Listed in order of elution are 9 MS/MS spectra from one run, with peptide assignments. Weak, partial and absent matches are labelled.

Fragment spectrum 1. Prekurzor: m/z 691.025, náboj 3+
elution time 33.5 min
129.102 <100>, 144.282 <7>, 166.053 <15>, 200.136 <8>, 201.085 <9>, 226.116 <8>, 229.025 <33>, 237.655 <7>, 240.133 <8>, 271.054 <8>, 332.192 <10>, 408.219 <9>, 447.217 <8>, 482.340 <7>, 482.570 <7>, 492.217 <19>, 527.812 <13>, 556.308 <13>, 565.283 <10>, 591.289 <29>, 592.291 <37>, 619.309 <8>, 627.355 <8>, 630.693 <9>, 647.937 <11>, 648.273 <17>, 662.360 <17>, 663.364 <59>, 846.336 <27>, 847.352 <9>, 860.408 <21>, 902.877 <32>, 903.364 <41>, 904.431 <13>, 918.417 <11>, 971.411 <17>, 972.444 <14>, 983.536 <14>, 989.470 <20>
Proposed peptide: KEAQVKVAEVEGEQVDNKA (strong, 90%)
Modifications: none | Calculated mass: 2070.0593 Da | Bonds covered: 4 of 18 | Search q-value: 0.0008 | Species: Homo sapiens | Measured neutral mass: 2070.053 Da
Explained peaks: 332.192 -> y3, 447.217 -> y4, 860.408 -> y8, 556.308 -> b5, 240.133 -> b2-18

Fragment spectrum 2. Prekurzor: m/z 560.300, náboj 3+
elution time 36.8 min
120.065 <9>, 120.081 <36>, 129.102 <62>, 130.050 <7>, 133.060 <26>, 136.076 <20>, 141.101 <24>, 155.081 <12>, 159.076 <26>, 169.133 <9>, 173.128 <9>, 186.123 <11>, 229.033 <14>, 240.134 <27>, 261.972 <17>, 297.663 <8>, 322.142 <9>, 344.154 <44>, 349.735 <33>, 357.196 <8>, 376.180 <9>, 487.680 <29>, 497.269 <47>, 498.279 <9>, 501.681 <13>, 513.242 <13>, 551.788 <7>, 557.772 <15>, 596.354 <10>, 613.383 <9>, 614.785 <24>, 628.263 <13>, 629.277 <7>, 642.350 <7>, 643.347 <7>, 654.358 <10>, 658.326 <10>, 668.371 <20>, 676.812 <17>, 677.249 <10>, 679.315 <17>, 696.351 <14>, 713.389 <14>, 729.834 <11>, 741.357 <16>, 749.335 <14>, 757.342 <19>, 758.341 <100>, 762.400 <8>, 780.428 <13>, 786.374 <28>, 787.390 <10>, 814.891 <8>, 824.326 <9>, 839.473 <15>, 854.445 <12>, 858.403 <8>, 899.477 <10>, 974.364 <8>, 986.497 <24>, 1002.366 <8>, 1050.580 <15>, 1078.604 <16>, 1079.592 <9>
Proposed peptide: KEPAAPVSIQRSAPGGGG (strong, 90%)
Modifications: none | Calculated mass: 1677.8798 Da | Bonds covered: 8 of 17 | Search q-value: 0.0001 | Species: Homo sapiens | Measured neutral mass: 1677.878 Da
Explained peaks: 133.060 -> y2, 344.154 -> y5, 658.326 -> y8, 786.374 -> y9, 899.477 -> y10, 986.497 -> y11, 497.269 -> b5, 297.663 -> b6(2+), 780.428 -> b8, 668.371 -> b13(2+), 240.134 -> b2-18, 762.400 -> b8-18

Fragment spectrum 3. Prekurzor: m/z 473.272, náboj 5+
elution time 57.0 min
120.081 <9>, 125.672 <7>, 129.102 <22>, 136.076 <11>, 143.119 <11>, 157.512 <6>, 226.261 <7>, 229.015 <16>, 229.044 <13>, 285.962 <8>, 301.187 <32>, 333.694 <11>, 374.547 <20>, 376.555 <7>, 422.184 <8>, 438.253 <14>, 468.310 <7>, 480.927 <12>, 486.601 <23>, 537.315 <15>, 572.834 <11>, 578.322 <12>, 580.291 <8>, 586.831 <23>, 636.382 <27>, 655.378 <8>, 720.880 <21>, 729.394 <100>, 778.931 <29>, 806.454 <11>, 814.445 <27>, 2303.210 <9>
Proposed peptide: KVRGVDRTPYLGDVAVVVHPGK (strong, 90%)
Modifications: none | Calculated mass: 2361.3281 Da | Bonds covered: 7 of 21 | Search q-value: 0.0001 | Species: Homo sapiens | Measured neutral mass: 2361.324 Da
Explained peaks: 301.187 -> y3, 537.315 -> y5, 636.382 -> y6, 586.831 -> b10(2+), 729.394 -> b13(2+), 486.601 -> b13(3+), 778.931 -> b14(2+), 814.445 -> b15(2+), 129.102 -> y1-18, 578.322 -> b10-17(2+), 720.880 -> b13-17(2+), 136.076 -> Y immonium

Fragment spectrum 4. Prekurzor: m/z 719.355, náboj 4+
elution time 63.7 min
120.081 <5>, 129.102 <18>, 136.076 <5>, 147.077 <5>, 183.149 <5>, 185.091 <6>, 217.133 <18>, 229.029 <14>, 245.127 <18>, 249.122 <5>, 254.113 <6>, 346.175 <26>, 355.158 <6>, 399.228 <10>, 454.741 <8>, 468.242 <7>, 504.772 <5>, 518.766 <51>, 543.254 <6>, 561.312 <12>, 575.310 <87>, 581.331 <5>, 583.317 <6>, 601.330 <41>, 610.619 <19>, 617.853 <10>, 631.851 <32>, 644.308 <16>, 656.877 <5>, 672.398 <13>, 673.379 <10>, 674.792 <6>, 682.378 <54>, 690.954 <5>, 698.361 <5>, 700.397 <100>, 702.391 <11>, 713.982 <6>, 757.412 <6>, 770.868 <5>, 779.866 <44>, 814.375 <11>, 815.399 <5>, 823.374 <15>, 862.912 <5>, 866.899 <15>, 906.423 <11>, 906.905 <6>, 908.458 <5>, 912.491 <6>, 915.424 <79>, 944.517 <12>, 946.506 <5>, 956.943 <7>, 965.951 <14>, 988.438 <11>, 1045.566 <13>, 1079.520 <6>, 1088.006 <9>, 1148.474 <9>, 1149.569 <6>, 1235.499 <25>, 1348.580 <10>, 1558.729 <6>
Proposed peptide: KGVSASAVPFTPSSPLLSC(cam)SQEGSRHTS (strong, 90%)
Modifications: carbamidomethylation on C19 | Calculated mass: 2873.3978 Da | Bonds covered: 13 of 27 | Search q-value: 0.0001 | Species: Homo sapiens | Measured neutral mass: 2873.391 Da
Explained peaks: 644.308 -> y6, 988.438 -> y9, 1148.474 -> y10, 1235.499 -> y11, 1348.580 -> y12, 674.792 -> y12(2+), 1558.729 -> y14, 779.866 -> y14(2+), 823.374 -> y15(2+), 866.899 -> y16(2+), 915.424 -> y17(2+), 610.619 -> y17(3+), 965.951 -> y18(2+), 1088.006 -> y20(2+), 601.330 -> b7, 700.397 -> b8, 399.228 -> b9(2+), 944.517 -> b10, 1045.566 -> b11, 770.868 -> y14-18(2+), 814.375 -> y15-18(2+), 906.423 -> y17-18(2+), 906.905 -> y17-17(2+), 956.943 -> y18-18(2+), 583.317 -> b7-18, 682.378 -> b8-18, 698.361 -> b15-18(2+), 672.398 -> a8, 185.091 -> PS internal, 217.133 -> PF-28 internal, 245.127 -> PF internal, 249.122 -> FT internal, 346.175 -> PFT internal, 120.081 -> F immonium

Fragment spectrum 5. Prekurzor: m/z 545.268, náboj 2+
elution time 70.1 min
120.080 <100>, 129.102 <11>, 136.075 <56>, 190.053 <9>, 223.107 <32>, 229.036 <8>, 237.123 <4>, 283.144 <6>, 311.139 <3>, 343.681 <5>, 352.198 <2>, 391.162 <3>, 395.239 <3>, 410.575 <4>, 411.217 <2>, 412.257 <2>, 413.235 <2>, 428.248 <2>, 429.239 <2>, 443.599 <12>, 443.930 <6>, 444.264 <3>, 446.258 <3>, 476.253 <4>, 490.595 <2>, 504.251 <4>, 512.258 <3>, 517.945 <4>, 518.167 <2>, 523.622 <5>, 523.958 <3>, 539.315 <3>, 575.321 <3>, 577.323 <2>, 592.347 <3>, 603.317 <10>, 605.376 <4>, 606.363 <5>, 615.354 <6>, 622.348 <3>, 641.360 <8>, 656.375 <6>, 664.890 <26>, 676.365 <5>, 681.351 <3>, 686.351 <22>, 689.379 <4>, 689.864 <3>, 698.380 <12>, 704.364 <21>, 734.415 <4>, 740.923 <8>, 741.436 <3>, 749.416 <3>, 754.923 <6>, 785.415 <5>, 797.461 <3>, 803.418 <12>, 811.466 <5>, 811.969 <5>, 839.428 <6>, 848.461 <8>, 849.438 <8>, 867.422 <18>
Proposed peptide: KM(ox)DLVTYFG (very strong, 99%)
Modifications: oxidation on M2 | Calculated mass: 1088.5212 Da | Bonds covered: 5 of 8 | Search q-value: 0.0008 | Species: Homo sapiens | Measured neutral mass: 1088.521 Da
Explained peaks: 223.107 -> y2, 391.162 -> b3, 504.251 -> b4, 603.317 -> b5, 704.364 -> b6, 867.422 -> b7, 681.351 -> y6-18, 539.315 -> b5-64, 686.351 -> b6-18, 343.681 -> b6-18(2+), 476.253 -> a4, 575.321 -> a5, 676.365 -> a6, 839.428 -> a7, 283.144 -> YF-28 internal, 311.139 -> YF internal, 120.080 -> F immonium, 136.075 -> Y immonium

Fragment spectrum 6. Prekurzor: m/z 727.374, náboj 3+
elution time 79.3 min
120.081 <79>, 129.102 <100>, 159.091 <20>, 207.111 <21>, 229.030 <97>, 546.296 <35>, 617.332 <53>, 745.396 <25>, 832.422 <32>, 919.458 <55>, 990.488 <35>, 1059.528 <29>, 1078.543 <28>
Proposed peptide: KLGNDFMGITLASSQAVSNAR (strong, 90%)
Modifications: none | Calculated mass: 2179.1056 Da | Bonds covered: 6 of 20 | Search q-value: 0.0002 | Species: Homo sapiens | Measured neutral mass: 2179.100 Da
Explained peaks: 546.296 -> y5, 617.332 -> y6, 745.396 -> y7, 832.422 -> y8, 919.458 -> y9, 990.488 -> y10, 1059.528 -> b10-18, 120.081 -> F immonium

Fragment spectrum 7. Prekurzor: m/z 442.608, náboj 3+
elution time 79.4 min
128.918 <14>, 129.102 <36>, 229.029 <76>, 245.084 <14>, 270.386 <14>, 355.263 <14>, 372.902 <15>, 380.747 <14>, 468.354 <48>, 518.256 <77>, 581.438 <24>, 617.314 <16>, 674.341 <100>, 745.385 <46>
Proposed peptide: KLLLLAGVDRLD (strong, 90%)
Modifications: none | Calculated mass: 1324.8078 Da | Bonds covered: 4 of 11 | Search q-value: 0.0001 | Species: Homo sapiens | Measured neutral mass: 1324.802 Da
Explained peaks: 518.256 -> y4, 674.341 -> y6, 745.385 -> y7, 468.354 -> b4, 581.438 -> b5

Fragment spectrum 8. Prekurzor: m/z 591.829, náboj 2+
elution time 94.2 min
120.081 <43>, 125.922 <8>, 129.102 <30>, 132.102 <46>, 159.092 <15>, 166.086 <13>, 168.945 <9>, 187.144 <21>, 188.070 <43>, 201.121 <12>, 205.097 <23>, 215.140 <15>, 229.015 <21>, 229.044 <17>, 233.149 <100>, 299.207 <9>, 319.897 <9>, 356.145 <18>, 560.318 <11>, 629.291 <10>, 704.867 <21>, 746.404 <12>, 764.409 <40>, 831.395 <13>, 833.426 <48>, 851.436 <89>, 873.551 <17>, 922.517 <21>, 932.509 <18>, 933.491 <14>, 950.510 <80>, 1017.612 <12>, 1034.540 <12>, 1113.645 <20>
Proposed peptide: KGIFNGFSVTL (very strong, 99%)
Modifications: none | Calculated mass: 1181.6445 Da | Bonds covered: 6 of 10 | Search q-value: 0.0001 | Species: Homo sapiens | Measured neutral mass: 1181.643 Da
Explained peaks: 132.102 -> y1, 233.149 -> y2, 299.207 -> b3, 560.318 -> b5, 764.409 -> b7, 851.436 -> b8, 950.510 -> b9, 215.140 -> y2-18, 833.426 -> b8-18, 922.517 -> a9, 201.121 -> VT internal, 205.097 -> GF internal, 120.081 -> F immonium

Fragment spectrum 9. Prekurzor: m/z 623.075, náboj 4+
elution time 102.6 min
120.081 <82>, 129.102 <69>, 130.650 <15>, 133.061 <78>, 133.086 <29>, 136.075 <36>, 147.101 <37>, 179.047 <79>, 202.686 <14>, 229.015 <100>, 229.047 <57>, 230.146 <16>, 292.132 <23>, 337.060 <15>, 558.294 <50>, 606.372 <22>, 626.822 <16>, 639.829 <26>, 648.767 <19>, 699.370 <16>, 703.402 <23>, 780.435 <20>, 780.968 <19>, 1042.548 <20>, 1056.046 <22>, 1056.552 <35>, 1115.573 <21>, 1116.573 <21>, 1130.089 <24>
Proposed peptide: KGRELPTAFDYVEFTRSLFVN (weak, 60%)
Measured neutral mass: 2488.271 Da
Explained peaks: 133.061 -> y1, 1115.573 -> b10, 558.294 -> b10(2+), 639.829 -> b11(2+), 1056.046 -> b18(2+), 120.081 -> F immonium, 136.075 -> Y immonium, 1056.552 -> b18(2+) isotope, 1116.573 -> b10 isotope

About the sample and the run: The sample derives from Homo sapiens. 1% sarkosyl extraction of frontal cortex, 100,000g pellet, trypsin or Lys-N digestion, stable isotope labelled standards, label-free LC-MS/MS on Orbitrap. Digest: Lys-N. Run on Orbitrap Eclipse, fragmented with HCD.